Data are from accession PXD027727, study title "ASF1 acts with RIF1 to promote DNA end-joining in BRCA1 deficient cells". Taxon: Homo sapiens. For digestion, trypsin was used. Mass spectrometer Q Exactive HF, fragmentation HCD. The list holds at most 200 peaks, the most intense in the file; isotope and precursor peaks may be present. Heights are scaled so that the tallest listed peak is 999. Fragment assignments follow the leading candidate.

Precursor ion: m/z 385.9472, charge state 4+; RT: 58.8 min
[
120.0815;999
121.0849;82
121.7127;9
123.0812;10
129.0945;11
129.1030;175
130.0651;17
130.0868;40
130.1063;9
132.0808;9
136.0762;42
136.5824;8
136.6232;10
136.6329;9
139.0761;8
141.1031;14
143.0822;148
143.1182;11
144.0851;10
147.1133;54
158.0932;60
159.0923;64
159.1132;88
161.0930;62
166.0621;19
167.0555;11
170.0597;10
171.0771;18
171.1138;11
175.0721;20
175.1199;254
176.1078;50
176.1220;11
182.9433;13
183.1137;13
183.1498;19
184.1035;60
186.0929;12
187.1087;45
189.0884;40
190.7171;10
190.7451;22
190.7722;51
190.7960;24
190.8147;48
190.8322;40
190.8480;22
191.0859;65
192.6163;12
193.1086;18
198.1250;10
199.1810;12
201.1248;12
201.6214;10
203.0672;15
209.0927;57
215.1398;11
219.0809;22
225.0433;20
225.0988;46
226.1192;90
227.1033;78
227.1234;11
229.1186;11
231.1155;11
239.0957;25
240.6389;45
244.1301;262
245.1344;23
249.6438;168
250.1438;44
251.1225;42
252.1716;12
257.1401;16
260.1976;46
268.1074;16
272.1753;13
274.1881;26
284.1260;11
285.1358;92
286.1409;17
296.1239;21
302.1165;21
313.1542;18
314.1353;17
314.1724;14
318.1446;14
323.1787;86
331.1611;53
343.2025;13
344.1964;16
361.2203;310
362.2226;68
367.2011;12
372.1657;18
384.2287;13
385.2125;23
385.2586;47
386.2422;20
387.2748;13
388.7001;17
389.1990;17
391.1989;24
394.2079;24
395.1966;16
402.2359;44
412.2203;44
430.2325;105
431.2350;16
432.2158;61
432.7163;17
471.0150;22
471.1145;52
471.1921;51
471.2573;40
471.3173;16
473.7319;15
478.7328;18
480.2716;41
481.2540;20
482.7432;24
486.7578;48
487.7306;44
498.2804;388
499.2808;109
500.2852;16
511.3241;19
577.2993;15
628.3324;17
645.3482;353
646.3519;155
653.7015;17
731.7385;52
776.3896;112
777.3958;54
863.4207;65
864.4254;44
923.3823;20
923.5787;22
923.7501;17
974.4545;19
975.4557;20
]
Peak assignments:
- 120.08: F immonium
- 121.08: F immonium 13C
- 158.09: y1-NH3
- 159.11: int SV-CO
- 161.09: int TS-CO
- 171.08: int TS-H2O
- 175.07: int DS-CO
- 175.12: y1
- 176.12: y1 13C
- 187.11: int SV
- 189.09: int TS
- 191.09: int SM-CO
- 203.07: int DS
- 219.08: int SM
- 225.10: int HS
- 226.12: b2-H2O
- 227.10: b2-NH3
- 227.12: b2-H2O 13C
- 240.64: y4-H2O(2+)
- 244.13: b2
- 245.13: b2 13C
- 249.64: y4(2+)
- 250.14: y4(2+) 13C
- 257.14: int FH-CO
- 274.19: y2
- 285.14: int FH
- 286.14: int FH 13C
- 313.15: b3-H2O
- 314.14: b3-NH3
- 314.17: y5-H2O(2+)
- 323.18: y5(2+)
- 331.16: b3
- 344.20: y3-NH3
- 361.22: y3
- 362.22: y3 13C
- 372.17: int FHS
- 388.70: y6(2+)
- 389.20: y6(2+) 13C
- 402.24: a4
- 412.22: b4-H2O
- 430.23: b4
- 431.24: b4 13C
- 432.22: y7(2+)
- 432.72: y7(2+) 13C
- 473.73: y8-H2O(2+)
- 480.27: y4-H2O
- 481.25: y4-NH3
- 482.74: y8(2+)
- 498.28: y4
- 499.28: y4 13C
- 500.29: y4 13C2
- 577.30: b5
- 645.35: y5
- 646.35: y5 13C
- 776.39: y6
- 777.40: y6 13C
- 863.42: y7
- 864.43: y7 13C
Best hit: KDSVFTSMFHSVR (secure)
Calculated monoisotopic mass: 1539.7504 Da; Error: +6.0 ppm; Matched intensity: 70%; Backbone bonds with an ion: 11 of 12; Protein match: Unhealthy ribosome biogenesis protein 2 homolog (URB2, Q14146); Protein positions: 1195-1207; Organism: Homo sapiens; Order not shown by the fragments: K1-D2